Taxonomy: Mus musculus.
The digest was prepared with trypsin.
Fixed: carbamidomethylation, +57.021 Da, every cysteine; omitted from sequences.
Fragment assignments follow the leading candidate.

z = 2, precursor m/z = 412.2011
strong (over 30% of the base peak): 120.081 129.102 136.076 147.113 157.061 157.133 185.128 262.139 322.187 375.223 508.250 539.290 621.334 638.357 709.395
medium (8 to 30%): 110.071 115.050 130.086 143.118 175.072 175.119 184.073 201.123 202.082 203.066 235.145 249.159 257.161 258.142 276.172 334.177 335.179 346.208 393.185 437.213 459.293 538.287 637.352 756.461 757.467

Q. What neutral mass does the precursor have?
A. Neutral mass = 2 × (m/z − 1.00728) = 822.388 Da.

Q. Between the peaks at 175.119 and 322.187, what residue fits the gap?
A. The gap is 147.068, which matches phenylalanine (F), residue mass 147.068.

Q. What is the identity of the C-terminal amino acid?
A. The residue is arginine (R).

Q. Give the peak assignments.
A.
imm(F): 120.08
a2: 175.07
y1: 175.12
b2: 203.07
y2: 322.19
y3: 437.21
y4: 508.25
y5: 621.33

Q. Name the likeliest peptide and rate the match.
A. SDLADFR, probability 0.98

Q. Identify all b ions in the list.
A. b2.

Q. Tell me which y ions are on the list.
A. y1, y2, y3, y4 and y5.